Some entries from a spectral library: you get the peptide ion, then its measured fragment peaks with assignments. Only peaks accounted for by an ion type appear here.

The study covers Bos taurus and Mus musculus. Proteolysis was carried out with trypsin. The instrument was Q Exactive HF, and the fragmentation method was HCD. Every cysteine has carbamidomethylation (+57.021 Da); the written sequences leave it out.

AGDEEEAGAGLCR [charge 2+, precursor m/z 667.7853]
101.071 (9) <a(2)>
129.066 (14) <b(2)>
173.056 (10) <internal GD>
175.119 (32) <y(1)>
241.081 (18) <internal EE-H2O>
244.093 (42) <b(3)>
245.078 (22) <internal DE>
259.092 (17) <internal EE>
302.098 (10) <internal GDE>
318.120 (9) <y(2)-NH3>
335.148 (14) <y(2)>
355.123 (12) <b(4)-H2O>
373.131 (10) <b(4)>
505.256 (46) <y(4)>
576.296 (24) <y(5)>
633.315 (100) <y(6)>
704.353 (94) <y(7)>
815.382 (12) <y(8)-H2O>
833.393 (63) <y(8)>
962.437 (39) <y(9)>
1091.478 (12) <y(10)>
Est. probability: 99%

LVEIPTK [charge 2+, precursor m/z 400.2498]
70.066 (7) <immonium P>
72.081 (23) <immonium V>
84.045 (2) <immonium E-H2O>
84.081 (7) <immonium K-NH3>
86.097 (100) <immonium L/I>
102.055 (3) <immonium E>
129.102 (13) <y(1)-H2O>
130.086 (9) <y(1)-NH3>
147.113 (27) <y(1)>
171.113 (5) <internal PT-CO>
185.165 (72) <a(2)>
199.108 (11) <internal PT>
201.123 (3) <internal VE-CO>
213.160 (13) <b(2)>
215.139 (6) <internal EI-CO>
229.118 (7) <internal VE>
230.149 (3) <y(2)-H2O>
243.134 (6) <internal EI>
248.161 (12) <y(2)>
327.202 (10) <y(3)-H2O>
342.203 (4) <b(3)>
345.213 (95) <y(3)>
458.297 (8) <y(4)>
569.325 (5) <y(5)-H2O>
587.340 (7) <y(5)>
686.410 (2) <y(6)>
Est. probability: 99%

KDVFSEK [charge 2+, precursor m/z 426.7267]
72.081 (11) <immonium V>
84.045 (7) <immonium E-H2O>
84.081 (100) <immonium K-NH3>
101.107 (4) <a(1)>
102.056 (7) <immonium E>
120.081 (7) <immonium F>
129.102 (42) <y(1)-H2O>
130.086 (14) <y(1)-NH3>
147.113 (20) <y(1)>
226.118 (4) <b(2)-H2O>
227.103 (9) <b(2)-NH3>
244.130 (5) <b(2)>
258.145 (7) <y(2)-H2O>
276.156 (8) <y(2)>
326.172 (5) <b(3)-NH3>
343.198 (3) <b(3)>
362.171 (4) <internal DVF>
363.187 (15) <y(3)>
418.213 (10) <parent-NH3++>
510.255 (10) <y(4)>
609.328 (8) <y(5)>
724.345 (7) <y(6)>
Est. probability: 99%